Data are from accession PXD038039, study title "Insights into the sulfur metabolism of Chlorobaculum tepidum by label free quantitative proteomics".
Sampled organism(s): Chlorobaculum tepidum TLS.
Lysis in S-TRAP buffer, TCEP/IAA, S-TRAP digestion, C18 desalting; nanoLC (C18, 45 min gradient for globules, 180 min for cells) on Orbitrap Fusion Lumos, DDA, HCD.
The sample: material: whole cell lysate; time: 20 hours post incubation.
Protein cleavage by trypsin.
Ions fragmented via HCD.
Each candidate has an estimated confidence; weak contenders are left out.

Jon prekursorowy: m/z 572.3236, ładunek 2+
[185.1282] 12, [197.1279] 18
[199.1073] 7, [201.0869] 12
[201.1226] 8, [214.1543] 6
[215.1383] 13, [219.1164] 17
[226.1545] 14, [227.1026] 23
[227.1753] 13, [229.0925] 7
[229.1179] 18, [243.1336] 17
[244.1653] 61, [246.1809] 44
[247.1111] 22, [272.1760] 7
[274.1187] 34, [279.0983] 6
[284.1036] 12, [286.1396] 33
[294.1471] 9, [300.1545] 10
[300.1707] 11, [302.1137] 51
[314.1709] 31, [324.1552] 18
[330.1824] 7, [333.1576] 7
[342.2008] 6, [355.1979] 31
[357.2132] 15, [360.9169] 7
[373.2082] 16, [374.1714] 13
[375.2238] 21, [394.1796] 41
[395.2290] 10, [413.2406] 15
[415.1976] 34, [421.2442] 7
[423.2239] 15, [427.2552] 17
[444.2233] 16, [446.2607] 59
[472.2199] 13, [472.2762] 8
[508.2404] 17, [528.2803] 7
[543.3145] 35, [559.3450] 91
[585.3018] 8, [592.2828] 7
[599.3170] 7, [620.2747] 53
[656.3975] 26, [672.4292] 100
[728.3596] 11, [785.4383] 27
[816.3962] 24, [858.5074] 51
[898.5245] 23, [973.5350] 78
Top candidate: GLDWLIAEVK (very high)
Modified residues: none
Formula: C54H86N12O15
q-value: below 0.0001
Source protein: MoaA/nifB/pqqE family protein (CT1440, Q8KCI1)
Protein's organism: Chlorobaculum tepidum
Neutral mass: 1142.633 Da
Stretches of unproven order: G1-L2, V9-K10
Peaks accounted for:
y2	246.1809
y3	375.2238
y4	446.2607
y5	559.3450
y6	672.4292
y7	858.5074
y8	973.5350
b3	286.1396
b4	472.2199
b5	585.3018
y3-H2O	357.2132
y7-NH3 2+	421.2442
a4	444.2233
int(AEV)	300.1545
int(IAE)	314.1709
int(IAEV)	413.2406
int(LDW)	415.1976
int(LIAE)	427.2552
int(LDWL)	528.2803